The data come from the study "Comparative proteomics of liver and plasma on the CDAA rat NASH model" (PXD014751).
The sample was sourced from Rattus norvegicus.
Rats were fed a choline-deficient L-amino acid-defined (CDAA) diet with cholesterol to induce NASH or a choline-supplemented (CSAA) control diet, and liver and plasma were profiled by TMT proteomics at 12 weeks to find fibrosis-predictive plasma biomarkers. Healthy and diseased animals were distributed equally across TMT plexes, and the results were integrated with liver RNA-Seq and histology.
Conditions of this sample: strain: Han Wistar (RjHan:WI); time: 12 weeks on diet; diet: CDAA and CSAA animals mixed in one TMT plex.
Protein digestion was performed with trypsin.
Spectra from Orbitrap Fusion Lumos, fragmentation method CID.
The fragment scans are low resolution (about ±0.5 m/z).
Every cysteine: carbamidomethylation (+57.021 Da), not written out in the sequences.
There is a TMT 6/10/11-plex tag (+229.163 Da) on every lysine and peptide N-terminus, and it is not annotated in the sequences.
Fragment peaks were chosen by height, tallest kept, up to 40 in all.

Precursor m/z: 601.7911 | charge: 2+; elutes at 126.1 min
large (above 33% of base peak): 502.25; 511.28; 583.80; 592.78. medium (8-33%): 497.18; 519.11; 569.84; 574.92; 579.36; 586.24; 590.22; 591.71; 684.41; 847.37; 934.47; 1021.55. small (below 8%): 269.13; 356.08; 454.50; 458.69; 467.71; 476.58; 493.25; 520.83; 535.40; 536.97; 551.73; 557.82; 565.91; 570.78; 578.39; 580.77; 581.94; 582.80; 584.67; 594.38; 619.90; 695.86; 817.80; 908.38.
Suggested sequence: EEPVYSSY, probability 98%
PTMs: only the fixed ones
Formula: C52[13C]4H80N9[15N]O19
Monoisotopic mass: 1201.5706 Da
Error: -2.4 ppm
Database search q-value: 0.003
Protein's organism: Rattus norvegicus
Measured neutral mass: 1201.568 Da
Order taken from the database: E1-V4
Peak labels:
* 269.13 = y(2)
* 356.08 = y(3)
* 519.11 = y(4)
* 592.78 = parent-H2O++
* 684.41 = b(4)
* 847.37 = b(5)
* 934.47 = b(6)
* 1021.55 = b(7)